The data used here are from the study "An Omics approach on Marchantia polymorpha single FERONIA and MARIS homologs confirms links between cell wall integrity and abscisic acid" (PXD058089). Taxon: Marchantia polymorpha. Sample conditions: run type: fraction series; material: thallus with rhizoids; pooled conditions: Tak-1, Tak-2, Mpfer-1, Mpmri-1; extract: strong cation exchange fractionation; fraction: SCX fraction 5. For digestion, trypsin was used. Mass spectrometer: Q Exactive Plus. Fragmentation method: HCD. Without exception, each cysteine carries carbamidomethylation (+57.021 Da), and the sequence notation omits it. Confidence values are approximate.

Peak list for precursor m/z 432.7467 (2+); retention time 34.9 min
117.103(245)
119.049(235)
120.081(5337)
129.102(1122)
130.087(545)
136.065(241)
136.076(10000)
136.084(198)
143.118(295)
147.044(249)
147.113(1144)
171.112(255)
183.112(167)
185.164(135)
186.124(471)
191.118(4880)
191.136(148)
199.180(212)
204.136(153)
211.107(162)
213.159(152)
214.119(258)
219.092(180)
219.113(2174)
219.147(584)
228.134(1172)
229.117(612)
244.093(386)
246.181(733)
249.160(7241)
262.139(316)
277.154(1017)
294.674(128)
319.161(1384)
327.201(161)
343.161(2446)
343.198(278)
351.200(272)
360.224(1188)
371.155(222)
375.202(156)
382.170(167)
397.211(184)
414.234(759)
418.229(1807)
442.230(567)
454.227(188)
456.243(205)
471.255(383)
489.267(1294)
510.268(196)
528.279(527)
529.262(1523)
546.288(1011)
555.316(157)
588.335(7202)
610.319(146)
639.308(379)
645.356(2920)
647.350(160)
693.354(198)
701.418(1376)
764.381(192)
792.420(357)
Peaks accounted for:
* 147.113 = y1
* 246.181 = y2
* 360.224 = y3
* 489.267 = y4
* 588.335 = y5
* 294.674 = y5²⁺
* 701.418 = y6
* 277.154 = b2
* 129.102 = y1-H2O
* 130.087 = y1-NH3
* 343.198 = y3-NH3
* 471.255 = y4-H2O
* 249.160 = a2
* 185.164 = IV-CO internal
* 186.124 = NV-CO internal
* 211.107 = VE-H2O internal
* 213.159 = IV internal
* 214.119 = NV internal
* 229.117 = VE internal
* 244.093 = EN internal
* 456.243 = IVEN internal
* 136.076 = imm(Y)
Peptide call: YIVENVK (very high, 99%)
Calculated monoisotopic mass: 863.4753 Da; Precursor mass error: +4.1 ppm; Intensity explained: 52%; Bonds covered: 6 of 6; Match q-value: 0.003; Protein: Uroporphyrinogen decarboxylase (AXG93_4461s1010, A0A176WS67); Order taken from the database: none
Probable second peptide in the scan: VAGDVAFGK, charge 2, m/z 432.23; its peaks: b2 171.112, y2 204.136, b3 228.134, b4 343.161, y3 351.200, b5 442.230, y7 693.354